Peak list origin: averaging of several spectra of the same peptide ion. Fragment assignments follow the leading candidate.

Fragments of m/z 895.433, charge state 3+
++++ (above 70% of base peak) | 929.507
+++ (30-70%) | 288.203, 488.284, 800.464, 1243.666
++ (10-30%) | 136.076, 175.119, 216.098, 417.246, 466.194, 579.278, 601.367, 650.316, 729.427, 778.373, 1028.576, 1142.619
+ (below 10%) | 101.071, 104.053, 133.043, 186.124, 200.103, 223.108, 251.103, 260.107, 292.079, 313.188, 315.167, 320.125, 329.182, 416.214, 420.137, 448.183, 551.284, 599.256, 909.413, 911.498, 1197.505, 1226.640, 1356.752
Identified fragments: y8 at 929.507, y7 at 800.464, y11 at 1243.666, y2 at 288.203, y4 at 488.284, y6 at 729.427, y5 at 601.367, y10 at 1142.619, y3 at 417.246, int. SQ at 216.098, y9 at 1028.576, y1 at 175.119, b5 at 579.278, b7 at 778.373, b6 at 650.316, immonium Y at 136.076, b4 at 466.194, immonium M at 104.053, b8 at 909.413, int. MQC[Carbamidomethyl] at 420.137, b2 at 251.103, y12 at 1356.752, a2 at 223.108, y11-17 at 1226.640, int. AQ at 200.103, b10 at 1197.505, int. SSQL at 416.214, immonium Q at 101.071, b3-18 at 320.125, y8-18 at 911.498, int. QLA at 313.188, b4-18 at 448.183, int. SQL at 329.182, int. QM at 260.107, int. TNV at 315.167, immonium C(cam) at 133.043, int. C[Carbamidomethyl]M at 292.079, a5 at 551.284
What it could be:
  YSSQLAQMQC[Carbamidomethyl]MITNVEAQLAEIR	99%
Chemical formula: C112H186N32O38S3
Matched intensity: 98%
Bonds covered: 19 of 22

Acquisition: The specimen is from Homo sapiens. Dissociation method: HCD.